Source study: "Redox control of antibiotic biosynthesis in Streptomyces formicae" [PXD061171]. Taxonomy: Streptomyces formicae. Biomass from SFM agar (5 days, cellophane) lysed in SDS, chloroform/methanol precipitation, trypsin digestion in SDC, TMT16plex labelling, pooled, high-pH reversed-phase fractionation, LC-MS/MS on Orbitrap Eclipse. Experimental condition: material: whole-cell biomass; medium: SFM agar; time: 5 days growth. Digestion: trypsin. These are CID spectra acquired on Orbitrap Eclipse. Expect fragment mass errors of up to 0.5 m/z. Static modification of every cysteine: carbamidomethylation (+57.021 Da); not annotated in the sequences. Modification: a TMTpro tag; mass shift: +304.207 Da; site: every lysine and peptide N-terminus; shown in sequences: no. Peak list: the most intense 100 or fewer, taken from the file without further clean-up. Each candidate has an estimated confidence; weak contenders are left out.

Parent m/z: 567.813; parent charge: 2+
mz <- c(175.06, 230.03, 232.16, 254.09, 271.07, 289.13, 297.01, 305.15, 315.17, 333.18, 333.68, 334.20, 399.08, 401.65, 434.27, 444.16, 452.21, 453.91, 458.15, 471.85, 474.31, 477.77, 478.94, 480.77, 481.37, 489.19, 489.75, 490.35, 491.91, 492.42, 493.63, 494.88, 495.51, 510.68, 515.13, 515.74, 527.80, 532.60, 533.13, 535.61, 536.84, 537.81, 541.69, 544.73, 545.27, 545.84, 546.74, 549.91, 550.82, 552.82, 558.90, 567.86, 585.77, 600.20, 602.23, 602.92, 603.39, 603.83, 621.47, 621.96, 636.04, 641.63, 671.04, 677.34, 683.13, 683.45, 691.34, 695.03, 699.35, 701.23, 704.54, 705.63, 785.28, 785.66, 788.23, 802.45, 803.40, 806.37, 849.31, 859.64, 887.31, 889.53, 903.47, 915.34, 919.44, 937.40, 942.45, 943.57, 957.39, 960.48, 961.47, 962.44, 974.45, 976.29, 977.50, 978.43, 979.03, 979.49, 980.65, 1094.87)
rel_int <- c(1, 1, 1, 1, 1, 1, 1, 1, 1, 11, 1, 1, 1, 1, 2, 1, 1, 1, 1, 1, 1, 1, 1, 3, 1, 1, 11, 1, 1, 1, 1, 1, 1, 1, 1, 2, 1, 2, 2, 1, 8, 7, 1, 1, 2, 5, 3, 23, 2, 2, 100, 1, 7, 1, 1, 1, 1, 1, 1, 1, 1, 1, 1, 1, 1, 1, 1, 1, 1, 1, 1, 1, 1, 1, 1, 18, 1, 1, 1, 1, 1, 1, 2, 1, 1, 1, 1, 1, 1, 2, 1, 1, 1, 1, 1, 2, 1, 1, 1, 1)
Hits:
#1 ERPDGTR: fairly high, 90%
Formula: C40[13C]7H80N14[15N]2O16; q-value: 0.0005; Species: Streptomyces formicae
Peak labels: precursor-H2O(2+) = 558.90 | b4 = 802.45 | y3 = 333.18 | b6(2+) = 480.77 | b1 = 434.27 | b4+i = 803.40